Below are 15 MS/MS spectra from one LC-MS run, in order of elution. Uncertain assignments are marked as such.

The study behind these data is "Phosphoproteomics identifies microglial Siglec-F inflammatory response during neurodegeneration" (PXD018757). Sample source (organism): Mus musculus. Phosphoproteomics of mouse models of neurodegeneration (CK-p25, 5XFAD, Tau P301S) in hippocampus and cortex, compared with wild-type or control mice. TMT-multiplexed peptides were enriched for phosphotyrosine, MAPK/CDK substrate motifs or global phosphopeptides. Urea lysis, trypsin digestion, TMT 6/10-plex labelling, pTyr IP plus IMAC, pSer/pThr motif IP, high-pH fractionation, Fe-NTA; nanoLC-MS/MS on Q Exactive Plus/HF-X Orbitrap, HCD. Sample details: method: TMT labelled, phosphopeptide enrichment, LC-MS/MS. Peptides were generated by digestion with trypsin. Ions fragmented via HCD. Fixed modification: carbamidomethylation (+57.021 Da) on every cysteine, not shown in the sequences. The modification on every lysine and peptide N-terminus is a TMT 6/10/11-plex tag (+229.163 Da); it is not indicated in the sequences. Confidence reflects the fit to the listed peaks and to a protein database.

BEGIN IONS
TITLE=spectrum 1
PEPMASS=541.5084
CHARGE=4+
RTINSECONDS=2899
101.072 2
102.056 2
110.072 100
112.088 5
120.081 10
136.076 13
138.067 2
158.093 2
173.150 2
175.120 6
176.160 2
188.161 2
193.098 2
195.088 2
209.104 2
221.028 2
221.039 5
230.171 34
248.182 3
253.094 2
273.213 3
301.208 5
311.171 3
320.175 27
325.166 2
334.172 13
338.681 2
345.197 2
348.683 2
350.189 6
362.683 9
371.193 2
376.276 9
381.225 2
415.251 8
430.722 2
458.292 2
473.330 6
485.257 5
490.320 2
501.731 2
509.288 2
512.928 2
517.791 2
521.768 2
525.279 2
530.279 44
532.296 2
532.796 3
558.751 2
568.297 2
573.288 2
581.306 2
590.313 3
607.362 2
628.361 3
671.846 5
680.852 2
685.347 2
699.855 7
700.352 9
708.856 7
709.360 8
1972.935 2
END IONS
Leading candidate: ANDHGYDNFRS[Phospho]SNK
Assignment confidence: 55%
Lower-ranked matches: ANDHGYDNFRSS[Phospho]NK - 45%
Neutral mass: 2162.004 Da
Labelled peaks under the best match: immonium H = 110.072 | immonium R-NH3 = 112.088 | immonium F = 120.081 | immonium Y = 136.076 | internal HG = 195.088 | cleaved tag = 230.171 | internal DH = 253.094 | a1 = 273.213 | b1 = 301.208 | b4-H2O^2+ = 325.166 | b4^2+ = 334.172 | b5^2+ = 362.683 | y1 = 376.276 | b2 = 415.251 | y2 = 490.320 | b7^2+ = 501.731 | b3 = 530.279 | y7-H3PO4^2+ = 532.296 | y7-H3PO4^2+ isotope = 532.796 | b8^2+ = 558.751 | y10-H3PO4^2+ = 699.855 | y10-H3PO4^2+ isotope = 700.352

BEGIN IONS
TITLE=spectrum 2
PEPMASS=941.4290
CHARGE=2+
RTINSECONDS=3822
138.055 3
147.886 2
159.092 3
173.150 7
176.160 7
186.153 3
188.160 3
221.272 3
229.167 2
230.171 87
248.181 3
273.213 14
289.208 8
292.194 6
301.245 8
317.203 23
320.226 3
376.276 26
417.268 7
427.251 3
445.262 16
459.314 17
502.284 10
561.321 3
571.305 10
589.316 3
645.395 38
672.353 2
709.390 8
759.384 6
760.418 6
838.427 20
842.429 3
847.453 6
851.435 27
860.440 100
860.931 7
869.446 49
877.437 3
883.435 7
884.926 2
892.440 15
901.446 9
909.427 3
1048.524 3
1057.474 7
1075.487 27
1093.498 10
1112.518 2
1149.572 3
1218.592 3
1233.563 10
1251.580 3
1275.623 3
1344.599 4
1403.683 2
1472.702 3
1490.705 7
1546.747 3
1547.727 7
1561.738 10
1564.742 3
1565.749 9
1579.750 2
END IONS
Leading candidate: SQGST[Phospho]SNSDWM[Oxidation]K
Assignment confidence: 65%
Lower-ranked matches: SQGS[Phospho]TSNSDWM[Oxidation]K - 10%; SQGSTS[Phospho]NSDWM[Oxidation]K - 10%; SQGSTSNS[Phospho]DWM[Oxidation]K - 10%
Neutral mass: 1880.843 Da
Labelled peaks under the best match: immonium W = 159.092 | cleaved tag = 230.171 | a1 = 289.208 | b1 = 317.203 | y1 = 376.276 | a2 = 417.268 | b2-H2O = 427.251 | b2 = 445.262 | y2-CH4SO = 459.314 | b3 = 502.284 | a4 = 561.321 | b4-H2O = 571.305 | b4 = 589.316 | y3-CH4SO = 645.395 | b5-H3PO4 = 672.353 | y3 = 709.390 | b6-H3PO4 = 759.384 | y4-CH4SO = 760.418 | y5-CH4SO = 847.453 | precursor-H3PO4^2+ = 892.440 | precursor-CH4SO^2+ = 909.427 | y7-CH4SO = 1048.524 | b9-H3PO4 = 1075.487 | y7 = 1112.518

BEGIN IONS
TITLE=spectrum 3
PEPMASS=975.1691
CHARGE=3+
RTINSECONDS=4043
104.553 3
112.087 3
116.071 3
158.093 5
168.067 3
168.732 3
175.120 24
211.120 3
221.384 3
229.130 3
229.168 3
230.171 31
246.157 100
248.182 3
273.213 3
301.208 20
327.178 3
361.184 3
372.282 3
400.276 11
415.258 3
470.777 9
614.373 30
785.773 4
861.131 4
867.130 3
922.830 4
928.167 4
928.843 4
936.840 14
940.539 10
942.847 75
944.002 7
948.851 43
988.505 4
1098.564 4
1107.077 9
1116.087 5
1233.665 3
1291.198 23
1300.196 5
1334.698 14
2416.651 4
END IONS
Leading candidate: AVVDSRT[Phospho]PEEGKQSQAVIEDAR
Assignment confidence: 65%
Lower-ranked matches: AVVDS[Phospho]RTPEEGKQSQAVIEDAR - 20%
Neutral mass: 2922.485 Da
Labelled peaks under the best match: immonium R-NH3 = 112.087 | y1-NH3 = 158.093 | y1 = 175.120 | y2-NH3 = 229.130 | cleaved tag = 230.171 | y2 = 246.157 | a1 = 273.213 | b1 = 301.208 | y3 = 361.184 | a2 = 372.282 | b2 = 400.276 | b7-H3PO4^2+ = 470.777 | b4 = 614.373 | b7-H3PO4 = 940.539 | y9 = 988.505 | y10-H2O = 1098.564

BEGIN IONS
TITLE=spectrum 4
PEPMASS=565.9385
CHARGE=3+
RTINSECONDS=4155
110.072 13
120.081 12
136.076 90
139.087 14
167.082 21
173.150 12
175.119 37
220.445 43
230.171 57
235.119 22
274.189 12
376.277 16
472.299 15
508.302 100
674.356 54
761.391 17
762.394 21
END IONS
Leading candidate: LESDSYS[Phospho]PPHVR
Assignment confidence: 75%
Lower-ranked matches: LESDSY[Phospho]SPPHVR - 25%
Neutral mass: 1694.794 Da
Labelled peaks under the best match: immonium H = 110.072 | immonium Y = 136.076 | y1 = 175.119 | cleaved tag = 230.171 | internal PH = 235.119 | y2 = 274.189 | b2 = 472.299 | y4 = 508.302 | b4 = 674.356 | b5 = 761.391

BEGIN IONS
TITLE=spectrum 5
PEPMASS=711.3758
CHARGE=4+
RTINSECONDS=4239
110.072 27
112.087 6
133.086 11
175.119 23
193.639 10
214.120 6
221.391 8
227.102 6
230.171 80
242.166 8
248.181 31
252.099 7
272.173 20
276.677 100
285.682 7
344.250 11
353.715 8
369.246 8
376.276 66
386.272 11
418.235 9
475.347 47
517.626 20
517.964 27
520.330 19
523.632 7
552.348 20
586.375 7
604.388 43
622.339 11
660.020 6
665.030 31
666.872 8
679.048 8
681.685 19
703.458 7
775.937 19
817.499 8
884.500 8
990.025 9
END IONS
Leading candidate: RPS[Phospho]PGEVSKGDTM[Oxidation]ENVEVK
Assignment confidence: 99%
Modified residues: phosphorylation on S3 and oxidation on M13 | Neutral mass: 2841.474 Da
Labelled peaks: immonium R-NH3 = 112.087 | b1^2+ = 193.639 | internal NV = 214.120 | cleaved tag = 230.171 | b2^2+ = 242.166 | b3-H3PO4^2+ = 276.677 | b5-H3PO4^2+ = 353.715 | y1 = 376.276 | b1 = 386.272 | b6-H3PO4^2+ = 418.235 | y2 = 475.347 | b3-H3PO4 = 552.348 | y3-H2O = 586.375 | y3 = 604.388 | y4 = 703.458 | b11-H3PO4^2+ = 775.937 | y5 = 817.499

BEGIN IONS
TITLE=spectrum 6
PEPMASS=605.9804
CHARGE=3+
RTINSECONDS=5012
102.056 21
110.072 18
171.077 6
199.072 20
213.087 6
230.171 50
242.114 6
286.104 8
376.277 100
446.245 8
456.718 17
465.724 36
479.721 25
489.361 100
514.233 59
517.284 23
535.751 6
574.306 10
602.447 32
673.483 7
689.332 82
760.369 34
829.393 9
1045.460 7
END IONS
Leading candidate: DTAGDAS[Phospho]ESALLK
Assignment confidence: 85%
Lower-ranked matches: DTAGDASES[Phospho]ALLK - 15%
Modified residues: phosphorylation on S7 | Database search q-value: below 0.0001 | Neutral mass: 1814.919 Da
Labelled peaks under the best match: immonium E = 102.056 | cleaved tag = 230.171 | y1 = 376.277 | b2 = 446.245 | y2 = 489.361 | b3 = 517.284 | b4 = 574.306 | y3 = 602.447 | y4 = 673.483 | b5 = 689.332 | b6 = 760.369 | b7-H3PO4 = 829.393 | b9-H3PO4 = 1045.460

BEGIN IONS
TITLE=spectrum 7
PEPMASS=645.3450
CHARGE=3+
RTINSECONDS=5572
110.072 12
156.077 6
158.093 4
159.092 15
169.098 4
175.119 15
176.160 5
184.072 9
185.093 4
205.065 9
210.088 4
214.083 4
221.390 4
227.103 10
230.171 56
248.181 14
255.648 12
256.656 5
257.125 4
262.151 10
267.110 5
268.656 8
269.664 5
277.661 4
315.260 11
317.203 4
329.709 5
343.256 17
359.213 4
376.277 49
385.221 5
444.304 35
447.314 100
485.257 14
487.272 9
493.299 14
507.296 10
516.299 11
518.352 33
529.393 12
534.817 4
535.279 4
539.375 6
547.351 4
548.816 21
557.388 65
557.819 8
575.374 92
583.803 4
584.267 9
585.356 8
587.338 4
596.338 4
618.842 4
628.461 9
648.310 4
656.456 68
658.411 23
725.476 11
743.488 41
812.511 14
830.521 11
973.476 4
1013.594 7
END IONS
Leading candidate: ITLVSSGS[Phospho]GTM[Oxidation]GAAK
Assignment confidence: 85%
Lower-ranked matches: ITLVSSGSGT[Phospho]M[Oxidation]GAAK - 10%
Modified residues: phosphorylation on S8 and oxidation on M11 | Neutral mass: 1933.013 Da
Labelled peaks under the best match: internal M[Oxidation]G = 205.065 | cleaved tag = 230.171 | a1 = 315.260 | b1 = 343.256 | y1 = 376.277 | b2 = 444.304 | y2 = 447.314 | y3 = 518.352 | a3 = 529.393 | b3-H2O = 539.375 | b3 = 557.388 | y4 = 575.374 | a4 = 628.461 | b4 = 656.456 | y5-CH4SO = 658.411 | b5-H2O = 725.476 | b5 = 743.488 | b6-H2O = 812.511 | b6 = 830.521 | b9-H3PO4 = 1013.594

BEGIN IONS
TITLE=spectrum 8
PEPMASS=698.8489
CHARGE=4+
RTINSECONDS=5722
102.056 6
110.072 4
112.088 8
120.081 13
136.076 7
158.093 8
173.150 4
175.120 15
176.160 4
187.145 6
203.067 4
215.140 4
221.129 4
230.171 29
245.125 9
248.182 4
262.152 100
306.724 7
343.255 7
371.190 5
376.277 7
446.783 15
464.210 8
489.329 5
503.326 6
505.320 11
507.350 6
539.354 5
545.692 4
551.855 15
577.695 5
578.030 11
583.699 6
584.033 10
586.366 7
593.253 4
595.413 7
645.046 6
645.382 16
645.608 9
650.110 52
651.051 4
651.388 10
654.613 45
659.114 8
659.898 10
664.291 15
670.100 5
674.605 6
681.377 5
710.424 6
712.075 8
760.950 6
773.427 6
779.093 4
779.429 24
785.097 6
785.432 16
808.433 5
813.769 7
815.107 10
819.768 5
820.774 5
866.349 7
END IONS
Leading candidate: LLRPNS[Phospho]LKLAS[Phospho]DSDAESDSR
Assignment confidence: 95%
Modified residues: phosphorylation on S6 and phosphorylation on S11 | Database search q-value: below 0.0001 | Neutral mass: 2791.366 Da
Labelled peaks: immonium E = 102.056 | immonium R-NH3 = 112.088 | y1-NH3 = 158.093 | y1 = 175.120 | cleaved tag = 230.171 | y2-NH3 = 245.125 | y2 = 262.152 | b3^2+ = 306.724 | b1 = 343.255 | b6-H3PO4^2+ = 446.783 | y4 = 464.210 | b7-H3PO4^2+ = 503.326 | y5 = 593.253 | b3-NH3 = 595.413 | y6 = 664.291 | y8 = 866.349

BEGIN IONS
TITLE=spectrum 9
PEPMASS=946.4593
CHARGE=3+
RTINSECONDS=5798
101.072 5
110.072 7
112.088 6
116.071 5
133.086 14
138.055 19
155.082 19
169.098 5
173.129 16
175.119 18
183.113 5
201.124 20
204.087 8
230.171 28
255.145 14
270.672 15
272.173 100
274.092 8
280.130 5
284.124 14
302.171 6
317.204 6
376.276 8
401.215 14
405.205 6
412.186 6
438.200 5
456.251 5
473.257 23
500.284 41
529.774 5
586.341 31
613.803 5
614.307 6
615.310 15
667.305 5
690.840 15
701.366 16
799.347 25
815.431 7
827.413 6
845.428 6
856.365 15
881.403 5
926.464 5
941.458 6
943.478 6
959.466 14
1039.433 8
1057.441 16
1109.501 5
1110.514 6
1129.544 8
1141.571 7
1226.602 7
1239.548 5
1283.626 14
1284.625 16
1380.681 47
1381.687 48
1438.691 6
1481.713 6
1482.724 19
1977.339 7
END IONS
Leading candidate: SSS[Phospho]IDGSNVTVTPGPGEQTVDVEPR
Assignment confidence: 55%
Lower-ranked matches: SS[Phospho]SIDGSNVTVTPGPGEQTVDVEPR - 40%
Neutral mass: 2836.356 Da
Labelled peaks under the best match: immonium Q = 101.072 | immonium R-NH3 = 112.088 | internal PG = 155.082 | internal VT-CO = 173.129 | y1 = 175.119 | internal VT-H2O = 183.113 | internal VT = 201.124 | cleaved tag = 230.171 | y2-NH3 = 255.145 | y2 = 272.173 | internal PGE = 284.124 | internal TVT = 302.171 | b1 = 317.204 | y3 = 401.215 | internal PGEQ = 412.186 | internal PGPGE = 438.200 | b3-H3PO4 = 473.257 | y4 = 500.284 | b4-H3PO4 = 586.341 | y11^2+ = 613.803 | y11^2+ isotope = 614.307 | y5 = 615.310 | y13^2+ = 690.840 | b5-H3PO4 = 701.366 | b5 = 799.347 | y7 = 815.431 | b7-H3PO4 = 845.428 | b6 = 856.365 | y8-NH3 = 926.464 | y8 = 943.478 | b8-H3PO4 = 959.466 | b8-H2O = 1039.433 | b8 = 1057.441 | y10 = 1129.544 | y11 = 1226.602 | b10-H2O = 1239.548 | y12 = 1283.626 | y12 isotope = 1284.625 | y13 = 1380.681 | y13 isotope = 1381.687 | y14 = 1481.713

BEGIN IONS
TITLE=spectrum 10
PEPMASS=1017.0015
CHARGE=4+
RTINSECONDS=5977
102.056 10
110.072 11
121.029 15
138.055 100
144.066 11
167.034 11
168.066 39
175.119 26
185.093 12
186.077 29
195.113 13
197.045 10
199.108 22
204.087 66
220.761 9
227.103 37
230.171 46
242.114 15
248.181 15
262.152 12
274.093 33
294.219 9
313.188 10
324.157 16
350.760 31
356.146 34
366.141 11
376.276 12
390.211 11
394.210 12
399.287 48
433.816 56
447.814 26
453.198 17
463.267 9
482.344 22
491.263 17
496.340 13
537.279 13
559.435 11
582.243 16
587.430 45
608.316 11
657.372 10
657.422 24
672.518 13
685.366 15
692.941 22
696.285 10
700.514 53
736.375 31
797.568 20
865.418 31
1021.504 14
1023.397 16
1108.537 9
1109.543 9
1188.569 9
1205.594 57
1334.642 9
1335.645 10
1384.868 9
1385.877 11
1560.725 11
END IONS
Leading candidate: KLPPPPPQAPPEEENES[Phospho]EPEEPSGVEGAAFQSR
Assignment confidence: 99%
Modified residues: phosphorylation on S17 | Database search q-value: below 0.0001 | Neutral mass: 4063.977 Da
Labelled peaks: immonium E = 102.056 | y1 = 175.119 | internal PS = 185.093 | internal PP = 195.113 | internal PE-CO = 199.108 | internal PE = 227.103 | cleaved tag = 230.171 | internal PSG = 242.114 | y2 = 262.152 | b1^2+ = 294.219 | internal PPE = 324.157 | b2^2+ = 350.760 | internal PEE = 356.146 | y3 = 390.211 | internal PPQA = 394.210 | b3^2+ = 399.287 | b4^2+ = 447.814 | internal PPEE = 453.198 | internal PPPQA = 491.263 | b5^2+ = 496.340 | y4 = 537.279 | a1 = 559.435 | internal PPEEE = 582.243 | b1 = 587.430 | y5 = 608.316 | b8^2+ = 657.422 | a2 = 672.518 | b9^2+ = 692.941 | internal PPEEEN = 696.285 | b2 = 700.514 | y7 = 736.375 | b3 = 797.568 | y8 = 865.418 | y10 = 1021.504 | y11 = 1108.537 | y11 isotope = 1109.543 | y12-NH3 = 1188.569 | y12 = 1205.594 | y13 = 1334.642 | y13 isotope = 1335.645 | b9 = 1384.868 | b9 isotope = 1385.877 | y15 = 1560.725

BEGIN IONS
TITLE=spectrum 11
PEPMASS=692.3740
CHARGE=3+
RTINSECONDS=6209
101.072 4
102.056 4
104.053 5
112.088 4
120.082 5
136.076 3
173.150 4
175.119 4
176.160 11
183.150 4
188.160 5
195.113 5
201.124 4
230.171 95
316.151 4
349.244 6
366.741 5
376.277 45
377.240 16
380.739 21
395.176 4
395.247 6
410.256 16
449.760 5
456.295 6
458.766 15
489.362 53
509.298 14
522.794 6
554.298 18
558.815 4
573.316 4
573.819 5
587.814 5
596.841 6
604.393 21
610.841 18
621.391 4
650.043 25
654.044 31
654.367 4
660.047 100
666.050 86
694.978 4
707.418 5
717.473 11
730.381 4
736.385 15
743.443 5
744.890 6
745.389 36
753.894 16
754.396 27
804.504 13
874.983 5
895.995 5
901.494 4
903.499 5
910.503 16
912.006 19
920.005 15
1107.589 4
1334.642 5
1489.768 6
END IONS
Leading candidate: FLNRSS[Phospho]QESLDIK
Assignment confidence: 70%
Lower-ranked matches: FLNRS[Phospho]SQESLDIK - 30%
Neutral mass: 2074.100 Da
Labelled peaks under the best match: immonium Q = 101.072 | immonium E = 102.056 | immonium R-NH3 = 112.088 | immonium F = 120.082 | cleaved tag = 230.171 | internal SLD = 316.151 | a1 = 349.244 | y1 = 376.277 | b1 = 377.240 | b4^2+ = 380.739 | b6-H3PO4^2+ = 458.766 | y2 = 489.362 | b7-H3PO4^2+ = 522.794 | y3 = 604.393 | y4 = 717.473 | b4-NH3 = 743.443 | b11-H3PO4^2+ = 744.890 | y5 = 804.504

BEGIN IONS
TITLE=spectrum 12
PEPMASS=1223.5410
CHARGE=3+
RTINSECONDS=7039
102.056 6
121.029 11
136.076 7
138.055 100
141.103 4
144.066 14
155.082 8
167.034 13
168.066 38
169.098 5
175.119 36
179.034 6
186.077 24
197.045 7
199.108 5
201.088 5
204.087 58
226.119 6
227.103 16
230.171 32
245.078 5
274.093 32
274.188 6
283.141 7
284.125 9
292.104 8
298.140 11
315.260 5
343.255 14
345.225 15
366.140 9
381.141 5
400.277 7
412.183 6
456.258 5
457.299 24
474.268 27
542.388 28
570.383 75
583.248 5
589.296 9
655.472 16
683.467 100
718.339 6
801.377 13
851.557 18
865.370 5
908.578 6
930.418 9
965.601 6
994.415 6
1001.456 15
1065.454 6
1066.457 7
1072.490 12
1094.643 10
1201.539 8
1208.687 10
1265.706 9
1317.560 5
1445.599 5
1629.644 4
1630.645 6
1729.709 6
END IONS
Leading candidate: LGGLLPAGGENGPEATDVS[Phospho]DEDEAAEM[Oxidation]EDEAVR
Assignment confidence: 50%
Lower-ranked matches: LGGLLPAGGENGPEAT[Phospho]DVSDEDEAAEM[Oxidation]EDEAVR - 45%
Neutral mass: 3667.601 Da
Labelled peaks under the best match: immonium E = 102.056 | internal PA-CO = 141.103 | internal GP = 155.082 | internal PA = 169.098 | y1 = 175.119 | internal PE-CO = 199.108 | internal EA = 201.088 | internal PAG = 226.119 | internal PE = 227.103 | cleaved tag = 230.171 | internal DE = 245.078 | y2 = 274.188 | internal PAGG = 283.141 | internal GPE = 284.125 | internal PEA = 298.140 | a1 = 315.260 | b1 = 343.255 | y3 = 345.225 | b2 = 400.277 | internal PAGGE = 412.183 | y4-H2O = 456.258 | b3 = 457.299 | y4 = 474.268 | a4 = 542.388 | b4 = 570.383 | y5 = 589.296 | a5 = 655.472 | b5 = 683.467 | y6 = 718.339 | y7-CH4SO = 801.377 | b7 = 851.557 | y7 = 865.370 | b8 = 908.578 | y8-CH4SO = 930.418 | b9 = 965.601 | y8 = 994.415 | y9-CH4SO = 1001.456 | y9 = 1065.454 | y9 isotope = 1066.457 | y10-CH4SO = 1072.490 | b10 = 1094.643 | y11-CH4SO = 1201.539 | b11 = 1208.687 | b12 = 1265.706 | y13-CH4SO = 1445.599

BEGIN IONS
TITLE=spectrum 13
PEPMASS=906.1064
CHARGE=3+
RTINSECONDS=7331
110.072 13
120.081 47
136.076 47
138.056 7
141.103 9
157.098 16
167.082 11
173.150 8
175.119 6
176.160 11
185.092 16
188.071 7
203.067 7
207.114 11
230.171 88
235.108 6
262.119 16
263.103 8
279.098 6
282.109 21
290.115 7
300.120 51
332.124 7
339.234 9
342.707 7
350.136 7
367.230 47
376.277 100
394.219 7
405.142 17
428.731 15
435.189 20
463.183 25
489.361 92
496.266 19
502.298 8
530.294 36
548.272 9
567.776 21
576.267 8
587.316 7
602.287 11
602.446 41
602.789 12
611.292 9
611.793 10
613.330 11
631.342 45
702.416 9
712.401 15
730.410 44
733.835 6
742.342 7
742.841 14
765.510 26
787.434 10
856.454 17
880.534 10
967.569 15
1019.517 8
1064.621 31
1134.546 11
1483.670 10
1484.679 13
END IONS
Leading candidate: HYTVGS[Phospho]YDSFDAPSDYIIK
Assignment confidence: 99%
Modified residues: phosphorylation on S6 | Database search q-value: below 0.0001 | Neutral mass: 2715.297 Da
Labelled peaks: immonium H = 110.072 | immonium F = 120.081 | immonium Y = 136.076 | internal VG = 157.098 | internal PS-H2O = 167.082 | internal PS = 185.092 | internal DS = 203.067 | internal SF-CO = 207.114 | cleaved tag = 230.171 | internal SF = 235.108 | internal FD = 263.103 | internal YD = 279.098 | internal PSD-H2O = 282.109 | internal PSD = 300.120 | internal DSF-H2O = 332.124 | a1 = 339.234 | internal DSF = 350.136 | b1 = 367.230 | y1 = 376.277 | b5^2+ = 394.219 | b6-H3PO4^2+ = 428.731 | internal PSDY = 463.183 | y2 = 489.361 | a2 = 502.298 | b2 = 530.294 | b8-H3PO4^2+ = 567.776 | internal PSDYI = 576.267 | y3 = 602.446 | b9-H3PO4^2+ = 611.292 | b9-H3PO4^2+ isotope = 611.793 | b3-H2O = 613.330 | b3 = 631.342 | a4 = 702.416 | b4-H2O = 712.401 | b4 = 730.410 | b11-H3PO4^2+ = 742.342 | y4 = 765.510 | b5 = 787.434 | b6-H3PO4 = 856.454 | y5 = 880.534 | y6 = 967.569 | b7-H3PO4 = 1019.517 | y7 = 1064.621 | b8-H3PO4 = 1134.546 | b11-H3PO4 = 1483.670 | b11-H3PO4 isotope = 1484.679

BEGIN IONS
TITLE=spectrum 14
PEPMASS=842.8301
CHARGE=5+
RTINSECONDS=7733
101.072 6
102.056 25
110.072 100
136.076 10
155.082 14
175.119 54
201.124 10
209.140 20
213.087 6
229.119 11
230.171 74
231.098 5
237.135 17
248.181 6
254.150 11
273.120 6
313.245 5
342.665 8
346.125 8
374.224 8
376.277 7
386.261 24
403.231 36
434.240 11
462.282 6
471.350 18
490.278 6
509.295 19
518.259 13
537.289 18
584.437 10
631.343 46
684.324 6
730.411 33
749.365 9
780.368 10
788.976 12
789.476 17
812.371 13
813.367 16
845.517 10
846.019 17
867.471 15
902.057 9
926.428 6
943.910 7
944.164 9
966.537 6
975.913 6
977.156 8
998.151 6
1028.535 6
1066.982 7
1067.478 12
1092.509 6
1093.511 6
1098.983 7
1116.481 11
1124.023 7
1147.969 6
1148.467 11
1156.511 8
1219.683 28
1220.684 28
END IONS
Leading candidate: GSYM[Oxidation]EVEDNRS[Phospho]QVETEDLILKPGVVHVIDIDR
Assignment confidence: 95%
Modified residues: oxidation on M4 and phosphorylation on S11 | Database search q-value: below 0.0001 | Neutral mass: 4209.114 Da
Labelled peaks: immonium Q = 101.072 | immonium E = 102.056 | immonium H = 110.072 | immonium Y = 136.076 | internal PG = 155.082 | y1 = 175.119 | internal EV-CO = 201.124 | internal VH-CO = 209.140 | internal ET-H2O = 213.087 | internal EV = 229.119 | cleaved tag = 230.171 | internal ET = 231.098 | internal VH = 237.135 | internal PGV = 254.150 | y2-NH3 = 273.120 | internal TED = 346.125 | b2 = 374.224 | y3 = 403.231 | y7^2+ = 434.240 | internal LK = 471.350 | internal PGVVH = 490.278 | a3 = 509.295 | y4 = 518.259 | b3 = 537.289 | internal ILK = 584.437 | y5 = 631.343 | b4 = 684.324 | y6 = 730.411 | b5-CH4SO = 749.365 | y12^2+ = 788.976 | y12^2+ isotope = 789.476 | b12-H3PO4^2+ = 812.371 | b5 = 813.367 | y13^2+ = 845.517 | y13^2+ isotope = 846.019 | y7 = 867.471 | y14^2+ = 902.057 | b14-H3PO4^2+ = 926.428 | y8 = 966.537 | b8-CH4SO = 1092.509 | b8-CH4SO isotope = 1093.511 | b17-H3PO4^2+ = 1098.983 | b17^2+ = 1147.969 | b17^2+ isotope = 1148.467 | b8 = 1156.511 | y11 = 1219.683 | y11 isotope = 1220.684

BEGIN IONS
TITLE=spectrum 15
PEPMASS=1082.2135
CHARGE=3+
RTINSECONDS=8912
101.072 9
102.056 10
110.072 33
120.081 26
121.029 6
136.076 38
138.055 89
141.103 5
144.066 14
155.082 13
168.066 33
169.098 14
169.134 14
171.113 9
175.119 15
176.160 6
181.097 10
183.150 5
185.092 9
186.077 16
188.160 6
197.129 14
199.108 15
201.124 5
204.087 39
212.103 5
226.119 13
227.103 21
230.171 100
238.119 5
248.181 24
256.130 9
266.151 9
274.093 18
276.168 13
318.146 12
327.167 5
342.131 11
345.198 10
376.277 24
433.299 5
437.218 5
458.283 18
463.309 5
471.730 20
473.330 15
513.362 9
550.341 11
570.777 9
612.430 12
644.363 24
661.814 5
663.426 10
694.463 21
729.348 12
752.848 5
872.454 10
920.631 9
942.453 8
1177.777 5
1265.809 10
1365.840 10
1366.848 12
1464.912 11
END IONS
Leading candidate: SDSRS[Phospho]ES[Phospho]PEPGYVVTSSGLLLPVLLPR
Assignment confidence: 25%
Lower-ranked matches: S[Phospho]DSRSES[Phospho]PEPGYVVTSSGLLLPVLLPR - 25%; SDS[Phospho]RSES[Phospho]PEPGYVVTSSGLLLPVLLPR - 25%
Neutral mass: 3243.619 Da
Labelled peaks under the best match: immonium E = 102.056 | immonium Y = 136.076 | y1 = 175.119 | cleaved tag = 230.171 | b6-H3PO4^2+ = 437.218 | y6 = 694.463 | y8 = 920.631 | y11 = 1177.777 | y13 = 1365.840 | y13 isotope = 1366.848 | y14 = 1464.912